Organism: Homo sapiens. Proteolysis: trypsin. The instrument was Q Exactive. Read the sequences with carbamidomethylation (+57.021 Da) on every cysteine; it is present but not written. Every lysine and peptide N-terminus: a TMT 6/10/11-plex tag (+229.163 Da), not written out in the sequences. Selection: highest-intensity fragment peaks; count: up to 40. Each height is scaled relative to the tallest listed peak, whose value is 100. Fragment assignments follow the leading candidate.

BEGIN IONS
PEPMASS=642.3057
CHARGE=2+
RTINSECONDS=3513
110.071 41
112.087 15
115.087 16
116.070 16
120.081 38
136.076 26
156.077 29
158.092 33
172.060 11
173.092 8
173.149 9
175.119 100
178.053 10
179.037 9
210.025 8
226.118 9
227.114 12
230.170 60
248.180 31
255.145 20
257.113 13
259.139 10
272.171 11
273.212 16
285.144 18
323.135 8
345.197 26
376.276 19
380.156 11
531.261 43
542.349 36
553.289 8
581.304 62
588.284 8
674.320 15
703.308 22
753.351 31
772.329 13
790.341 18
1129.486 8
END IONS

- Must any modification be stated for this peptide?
  Yep: deamidation on N3 and deamidation on N5.

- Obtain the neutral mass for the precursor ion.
  Mass (neutral) 1282.597 Da, computed as (m/z − 1.00728) × 2.

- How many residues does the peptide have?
  It has 10 residues.

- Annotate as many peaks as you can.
  112.087 (imm R-NH3), 120.081 (imm F), 158.092 (y1-NH3), 173.092 (int AT), 175.119 (y1), 230.170 (cleaved tag), 259.139 (y2-NH3), 345.197 (b1), 531.261 (b3), 581.304 (y5), 588.284 (b4), 703.308 (b5), 753.351 (y7), 772.329 (b6-H2O), 790.341 (b6)

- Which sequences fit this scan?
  {"DAN[+0.9840]GN[+0.9840]SFATR": "very high"}

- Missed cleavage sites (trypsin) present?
  There are none.

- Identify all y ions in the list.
  y1, y5 and y7.

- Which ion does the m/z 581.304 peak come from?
  The signal at m/z 581.304 corresponds to y5, namely the last 5 residues (SFATR), charge 1+.